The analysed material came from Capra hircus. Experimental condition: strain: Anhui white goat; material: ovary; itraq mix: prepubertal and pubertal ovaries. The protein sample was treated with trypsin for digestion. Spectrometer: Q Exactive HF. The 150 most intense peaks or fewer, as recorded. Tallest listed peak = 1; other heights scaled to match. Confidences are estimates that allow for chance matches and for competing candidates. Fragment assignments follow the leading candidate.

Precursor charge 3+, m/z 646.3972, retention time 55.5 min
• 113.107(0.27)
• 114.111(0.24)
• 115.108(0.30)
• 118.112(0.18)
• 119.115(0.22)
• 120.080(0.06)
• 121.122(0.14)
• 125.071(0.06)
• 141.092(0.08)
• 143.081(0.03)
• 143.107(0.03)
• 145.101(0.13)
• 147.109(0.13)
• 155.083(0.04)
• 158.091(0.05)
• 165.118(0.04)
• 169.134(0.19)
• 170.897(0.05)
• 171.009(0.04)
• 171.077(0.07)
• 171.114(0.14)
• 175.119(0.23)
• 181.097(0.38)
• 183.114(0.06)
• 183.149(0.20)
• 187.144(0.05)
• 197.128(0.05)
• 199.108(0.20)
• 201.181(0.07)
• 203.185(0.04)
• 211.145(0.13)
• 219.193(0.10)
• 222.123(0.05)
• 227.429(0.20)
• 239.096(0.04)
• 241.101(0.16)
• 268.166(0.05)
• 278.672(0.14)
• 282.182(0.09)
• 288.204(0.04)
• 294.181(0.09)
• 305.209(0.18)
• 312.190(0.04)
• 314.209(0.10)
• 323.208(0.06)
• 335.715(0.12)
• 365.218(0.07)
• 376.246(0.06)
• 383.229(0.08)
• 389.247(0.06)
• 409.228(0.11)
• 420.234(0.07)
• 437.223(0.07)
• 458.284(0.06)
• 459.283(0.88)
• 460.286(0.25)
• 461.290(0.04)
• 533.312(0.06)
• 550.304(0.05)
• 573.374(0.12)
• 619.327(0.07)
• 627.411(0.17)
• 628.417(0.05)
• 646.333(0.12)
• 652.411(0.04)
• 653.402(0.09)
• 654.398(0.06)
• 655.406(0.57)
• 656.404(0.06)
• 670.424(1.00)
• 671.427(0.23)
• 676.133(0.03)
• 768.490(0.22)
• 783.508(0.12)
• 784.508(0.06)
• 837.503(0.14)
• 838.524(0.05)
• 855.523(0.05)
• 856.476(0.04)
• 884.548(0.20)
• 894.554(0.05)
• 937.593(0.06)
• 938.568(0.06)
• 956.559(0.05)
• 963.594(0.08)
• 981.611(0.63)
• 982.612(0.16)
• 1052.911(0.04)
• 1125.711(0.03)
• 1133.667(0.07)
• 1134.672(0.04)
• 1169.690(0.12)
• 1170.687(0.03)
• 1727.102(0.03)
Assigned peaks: 175.119 is y(1), 288.204 is y(2), 389.247 is y(3), 573.374 is y(5), 670.424 is y(6), 335.715 is y(6)^2, 783.508 is y(7), 884.548 is y(8), 981.611 is y(9), 1169.690 is y(11), 459.283 is b(2), 655.406 is b(4), 768.490 is b(5), 855.523 is b(6), 956.559 is b(7), 158.091 is y(1)-17, 278.672 is y(5)-17^2, 652.411 is y(6)-18, 653.402 is y(6)-17, 963.594 is y(9)-18, 533.312 is y(10)-17^2, 837.503 is b(6)-18, 938.568 is b(7)-18, 627.411 is a(4), 155.083 is internal GP, 169.134 is internal PV-28, 171.114 is internal TP-28, 181.097 is internal TP-18, 183.149 is internal LP-28, 197.128 is internal PV, 199.108 is internal TP, 211.145 is internal LP, 282.182 is internal PLA, 294.181 is internal PTL-18, 312.190 is internal PTL, 383.229 is internal PLAT, 113.107 is tag reporter, 114.111 is tag reporter, 115.108 is tag reporter, 118.112 is tag reporter, 119.115 is tag reporter, 121.122 is tag reporter, 460.286 is b(2)+i, 461.290 is b(2)+2i, 628.417 is a(4)+i, 656.404 is b(4)+i, 671.427 is y(6)+i, 784.508 is y(7)+i, 982.612 is y(9)+i, 1170.687 is y(11)+i
Assignment: (itraq8)-PGPVLSTPTLPLATLR (0.99)
Chemical formula: C82[13C]7H153N22[15N]O24
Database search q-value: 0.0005
Residues the ladder does not order: P1-G2, P3-V4, L12-A13